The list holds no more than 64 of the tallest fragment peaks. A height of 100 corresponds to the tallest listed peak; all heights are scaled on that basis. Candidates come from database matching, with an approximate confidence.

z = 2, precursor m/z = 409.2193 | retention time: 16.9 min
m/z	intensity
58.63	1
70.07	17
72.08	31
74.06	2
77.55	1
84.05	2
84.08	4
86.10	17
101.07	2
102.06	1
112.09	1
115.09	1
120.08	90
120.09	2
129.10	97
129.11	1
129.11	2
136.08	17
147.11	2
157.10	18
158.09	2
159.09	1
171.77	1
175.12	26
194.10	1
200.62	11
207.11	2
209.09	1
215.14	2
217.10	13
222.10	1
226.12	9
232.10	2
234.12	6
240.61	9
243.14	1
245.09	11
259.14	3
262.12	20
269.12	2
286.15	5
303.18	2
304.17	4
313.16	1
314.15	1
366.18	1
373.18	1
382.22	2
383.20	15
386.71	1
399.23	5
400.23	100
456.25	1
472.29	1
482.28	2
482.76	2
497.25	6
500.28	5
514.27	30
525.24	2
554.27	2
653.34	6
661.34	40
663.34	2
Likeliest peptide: GVFNPQR
Reliability: 0.98
Modified residues: none | Theoretical neutral mass: 816.4242 Da | Mass error: -0.2 ppm | Bonds covered: 5 of 6 | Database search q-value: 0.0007 | Residues the ladder does not order: G1-V2
Labelled peaks:
58.63	1	?
70.07	17	P immonium
72.08	31	V immonium
74.06	2	?
77.55	1	?
84.05	2	Q-NH3 immonium
84.08	4	?
86.10	17	?
101.07	2	Q immonium
102.06	1	?
112.09	1	R-NH3 immonium
115.09	1	?
120.08	90	F immonium
120.09	2	?
129.10	97	a2
129.11	1	?
129.11	2	R immonium
136.08	17	?
147.11	2	?
157.10	18	b2
158.09	2	y1-NH3
159.09	1	?
171.77	1	?
175.12	26	y1
194.10	1	?
200.62	11	?
207.11	2	?
209.09	1	?
215.14	2	?
217.10	13	?
222.10	1	?
226.12	9	internal PQ
232.10	2	?
234.12	6	internal FN-CO
240.61	9	?
243.14	1	?
245.09	11	?
259.14	3	?
262.12	20	internal FN
269.12	2	?
286.15	5	b3-H2O
303.18	2	y2
304.17	4	b3
313.16	1	?
314.15	1	?
366.18	1	?
373.18	1	?
382.22	2	y3-H2O
383.20	15	y3-NH3
386.71	1	?
399.23	5	?
400.23	100	y3
456.25	1	?
472.29	1	?
482.28	2	?
482.76	2	?
497.25	6	b5-H2O
500.28	5	?
514.27	30	y4
525.24	2	?
554.27	2	?
653.34	6	?
661.34	40	y5
663.34	2	?

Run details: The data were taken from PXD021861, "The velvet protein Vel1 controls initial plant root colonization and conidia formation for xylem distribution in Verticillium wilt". Derived from Verticillium dahliae JR2. Experimental condition: strain: JR2; material: vegetative mycelium; medium: potato dextrose medium; time: 72 h growth; extract: GFP-Trap affinity pull-down eluate. Proteins were cut into peptides with trypsin. Run on Q Exactive HF, fragmented with HCD.